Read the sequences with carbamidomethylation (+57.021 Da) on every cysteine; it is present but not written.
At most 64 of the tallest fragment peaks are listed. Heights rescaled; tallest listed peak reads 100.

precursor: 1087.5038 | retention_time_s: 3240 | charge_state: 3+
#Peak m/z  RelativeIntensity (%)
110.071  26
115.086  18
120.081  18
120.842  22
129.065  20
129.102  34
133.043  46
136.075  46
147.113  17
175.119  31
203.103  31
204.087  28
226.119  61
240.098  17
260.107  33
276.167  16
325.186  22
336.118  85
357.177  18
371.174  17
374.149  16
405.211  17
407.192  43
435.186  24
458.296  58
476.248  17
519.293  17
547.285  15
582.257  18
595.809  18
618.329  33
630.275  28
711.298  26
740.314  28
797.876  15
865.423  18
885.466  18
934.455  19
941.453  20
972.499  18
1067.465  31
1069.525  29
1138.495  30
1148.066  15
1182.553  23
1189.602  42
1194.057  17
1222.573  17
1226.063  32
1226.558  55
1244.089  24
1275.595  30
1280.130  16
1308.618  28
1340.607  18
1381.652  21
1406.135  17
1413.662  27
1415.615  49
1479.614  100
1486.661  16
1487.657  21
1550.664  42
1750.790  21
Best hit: YGDVFEVSGELADKTVAPEDANMM[Oxidation]QAAETR
Confidence in the match: tentative
Alternatives: YGDVFEVSGELADKTVAPEDANM[Oxidation]MQAAETR - tentative
Same sequence; the site is what is uncertain.
Neutral mass: 3259.490 Da
Peak identities for the leading candidate: 175.119 y1 | 276.167 y2 | 405.211 y3 | 476.248 y4 | 547.285 y5 | 1067.465 y9 | 1138.495 y10 | 1479.614 y13 | 740.314 y13++ | 1550.664 y14 | 1750.790 y16 | 1182.553 y22++ | 1226.063 y23++ | 1275.595 y24++ | 1413.662 y26++ | 336.118 b3 | 435.186 b4 | 582.257 b5 | 711.298 b6 | 1486.661 y14-CH4SO | 1194.057 y23-CH4SO++ | 1381.652 y26-CH4SO++ | 797.876 b15-NH3++ | 407.192 a4 | 120.081 F immonium | 136.075 Y immonium | 1226.558 y23++ isotope | 1487.657 y14-CH4SO isotope

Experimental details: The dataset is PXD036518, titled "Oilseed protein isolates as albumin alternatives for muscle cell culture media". The sample: organism: Brassica napus; material: rapeseed protein isolate; extract: alkaline extraction, acid precipitation, soluble at pH 7.2, ultrafiltration 3 kDa. Digest: trypsin. Fragmentation: HCD; instrument: Orbitrap Exploris 480.